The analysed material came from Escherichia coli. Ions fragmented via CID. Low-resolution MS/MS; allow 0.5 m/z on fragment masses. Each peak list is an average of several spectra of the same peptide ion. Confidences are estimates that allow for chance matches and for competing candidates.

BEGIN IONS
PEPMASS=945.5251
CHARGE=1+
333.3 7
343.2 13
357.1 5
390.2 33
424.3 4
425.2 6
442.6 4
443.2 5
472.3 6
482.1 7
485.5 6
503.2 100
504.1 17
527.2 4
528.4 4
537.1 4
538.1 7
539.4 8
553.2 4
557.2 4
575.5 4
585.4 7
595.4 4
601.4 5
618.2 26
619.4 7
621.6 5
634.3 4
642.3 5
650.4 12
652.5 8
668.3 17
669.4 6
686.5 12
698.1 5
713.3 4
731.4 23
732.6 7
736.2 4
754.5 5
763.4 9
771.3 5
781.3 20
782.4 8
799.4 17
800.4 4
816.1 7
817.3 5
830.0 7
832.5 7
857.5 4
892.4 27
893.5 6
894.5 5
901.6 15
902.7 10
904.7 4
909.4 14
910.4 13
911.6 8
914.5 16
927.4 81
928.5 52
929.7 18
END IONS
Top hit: LTLDLGGEK, probability 99%
Mods: none
Elemental formula: C41H72N10O15
Share of listed intensity explained: 43%
Bonds covered: 5 of 8
Stretches of unproven order: L1-T2, G6-E8
Peak identities:
y_4+: 390.2
y_5+: 503.2
y_5+ iso1: 504.1
y_6+: 618.2
y_7+: 731.4
y_7+ iso1: 732.6
b_8-H2O+: 781.3
b_8-H2O+ iso1: 782.4
b_8+: 799.4
b_8+ iso1: 800.4
prec-H2O+: 927.4